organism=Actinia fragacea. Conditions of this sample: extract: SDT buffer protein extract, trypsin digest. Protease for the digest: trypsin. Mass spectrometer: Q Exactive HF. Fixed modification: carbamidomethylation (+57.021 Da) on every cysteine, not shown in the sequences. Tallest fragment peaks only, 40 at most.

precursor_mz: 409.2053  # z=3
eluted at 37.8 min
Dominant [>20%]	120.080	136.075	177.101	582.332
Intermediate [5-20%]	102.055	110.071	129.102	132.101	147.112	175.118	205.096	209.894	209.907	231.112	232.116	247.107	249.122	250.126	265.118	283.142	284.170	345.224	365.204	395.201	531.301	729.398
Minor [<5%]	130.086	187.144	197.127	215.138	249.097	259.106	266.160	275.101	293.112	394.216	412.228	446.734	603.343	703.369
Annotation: 147.11 (y1 +K) | 284.17 (y2 +H) | 412.23 (y3 +Q) | 582.33 (y5 +GI) | 729.40 (y6 +F) | 365.20 (y6++) | 446.73 (y7++ +Y) | 205.10 (b2 +GF) | 129.10 (y1-H2O) | 130.09 (y1-NH3) | 266.16 (y2-H2O) | 394.22 (y3-H2O) | 395.20 (y3-NH3) | 177.10 (a2) | 265.12 (internal EY-CO) | 275.10 (internal EY-H2O) | 293.11 (internal EY) | 102.06 (Imm-E) | 110.07 (Imm-H) | 120.08 (Imm-F) | 136.08 (Imm-Y)
Candidates, best first:
- GFEYFGIQHK, confident
Modified residues: none; Molecular formula: C59H80N14O15; Calculated mass: 1224.5928 Da; Precursor error: +1.1 ppm; Share of listed intensity explained: 68%; Bond coverage: 7 of 9; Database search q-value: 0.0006; Neutral mass: 1224.594 Da; Residues the ladder does not order: G1-F2, G6-I7